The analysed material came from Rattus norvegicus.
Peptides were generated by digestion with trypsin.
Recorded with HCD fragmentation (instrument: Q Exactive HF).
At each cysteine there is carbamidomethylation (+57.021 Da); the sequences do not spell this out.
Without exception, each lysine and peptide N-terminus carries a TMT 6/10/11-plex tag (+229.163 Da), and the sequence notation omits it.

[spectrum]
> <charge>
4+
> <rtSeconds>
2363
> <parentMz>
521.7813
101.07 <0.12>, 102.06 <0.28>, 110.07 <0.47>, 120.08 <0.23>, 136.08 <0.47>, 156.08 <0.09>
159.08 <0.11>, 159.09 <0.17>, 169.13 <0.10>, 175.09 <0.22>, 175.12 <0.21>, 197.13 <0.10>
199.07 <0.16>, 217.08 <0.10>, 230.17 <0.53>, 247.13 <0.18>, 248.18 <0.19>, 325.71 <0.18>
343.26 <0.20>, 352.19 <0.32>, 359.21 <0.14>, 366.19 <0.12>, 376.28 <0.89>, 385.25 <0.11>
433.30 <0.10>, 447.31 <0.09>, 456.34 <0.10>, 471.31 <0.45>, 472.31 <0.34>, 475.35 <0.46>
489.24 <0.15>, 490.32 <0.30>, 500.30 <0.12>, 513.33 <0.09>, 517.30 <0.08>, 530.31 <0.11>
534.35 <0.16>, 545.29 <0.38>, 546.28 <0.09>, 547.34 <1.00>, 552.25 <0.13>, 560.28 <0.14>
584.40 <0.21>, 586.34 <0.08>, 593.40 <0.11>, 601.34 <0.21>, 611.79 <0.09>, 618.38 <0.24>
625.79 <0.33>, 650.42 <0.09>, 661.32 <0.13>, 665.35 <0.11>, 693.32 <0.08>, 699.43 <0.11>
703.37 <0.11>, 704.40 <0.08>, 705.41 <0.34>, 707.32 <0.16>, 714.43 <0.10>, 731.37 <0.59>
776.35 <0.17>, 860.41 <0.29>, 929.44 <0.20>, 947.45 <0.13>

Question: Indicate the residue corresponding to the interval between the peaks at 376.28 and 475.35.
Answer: That is a gap of 99.07, so it matches valine (V) (residue mass 99.07).

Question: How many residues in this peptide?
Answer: A total of 13 residues.

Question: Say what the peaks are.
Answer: 376.28 = y_1 +K, 475.35 = y_2 +V, 359.21 = b_1 +E, 552.25 = b_7(2+), 625.79 = b_8(2+) +F, 707.32 = b_9(2+) +Y, 102.06 = E immonium, 110.07 = H immonium, 120.08 = F immonium, 136.08 = Y immonium, 230.17 = tag ion

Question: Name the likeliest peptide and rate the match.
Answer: EAM(+15.99)EHPYFYPVVK
Chance of being right: 98%
Probable second peptide in the scan: EWWESAGNK [z=3] - 490.32 = y_2, 545.29 = b_2, 547.34 = y_3, 618.38 = y_4, 705.41 = y_5, 731.37 = b_3, 860.41 = b_4, 947.45 = b_5